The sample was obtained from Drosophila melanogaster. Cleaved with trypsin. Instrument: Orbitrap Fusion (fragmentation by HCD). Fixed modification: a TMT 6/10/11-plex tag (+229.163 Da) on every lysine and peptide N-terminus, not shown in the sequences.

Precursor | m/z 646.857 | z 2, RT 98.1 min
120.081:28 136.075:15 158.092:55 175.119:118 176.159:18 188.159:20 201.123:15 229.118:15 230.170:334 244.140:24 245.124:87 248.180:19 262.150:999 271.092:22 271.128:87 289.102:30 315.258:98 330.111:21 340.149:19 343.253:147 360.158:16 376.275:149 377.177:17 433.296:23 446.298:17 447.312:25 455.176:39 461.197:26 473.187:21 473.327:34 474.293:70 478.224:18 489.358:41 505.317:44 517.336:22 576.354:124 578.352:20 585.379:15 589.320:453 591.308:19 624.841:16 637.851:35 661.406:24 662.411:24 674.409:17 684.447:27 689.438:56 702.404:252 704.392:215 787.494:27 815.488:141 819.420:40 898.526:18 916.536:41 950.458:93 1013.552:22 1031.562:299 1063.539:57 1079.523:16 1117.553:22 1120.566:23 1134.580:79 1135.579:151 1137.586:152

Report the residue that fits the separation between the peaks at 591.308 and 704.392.
Observed 113.084, residue mass 113.084, matched to leucine or isoleucine (L/I).

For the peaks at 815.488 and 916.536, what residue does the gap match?
Between the peaks lies a gap of 101.048, matching threonine (T), for which the residue mass is 101.048.

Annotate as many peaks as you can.
y1-NH3+ = 158.09, y1+ = 175.12, internal DL-CO = 201.12, internal DL = 229.12, tag ion = 230.17, y2-H2O+ = 244.14, y2-NH3+ = 245.12, y2+ = 262.15, a1+ = 315.26, b1+ = 343.25, internal MDL = 360.16, y3+ = 377.18, a2+ = 446.30, y4-NH3+ = 461.20, b2+ = 474.29, y4+ = 478.22, b3+ = 589.32, y5+ = 591.31, parent-H2O++ = 637.85, a4+ = 674.41, b4+ = 702.40, y6+ = 704.39, a5+ = 787.49, b5+ = 815.49, y7+ = 819.42, b6-H2O+ = 898.53, b6+ = 916.54, y8+ = 950.46, b7-H2O+ = 1013.55, b7+ = 1031.56

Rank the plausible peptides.
LMDLLTDSR, very strong, 99%

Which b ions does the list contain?
b1, b2, b3, b4, b5, b6 and b7.

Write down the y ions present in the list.
y1, y2, y3, y4, y5, y6, y7 and y8.

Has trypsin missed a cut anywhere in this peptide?
Zero missed sites.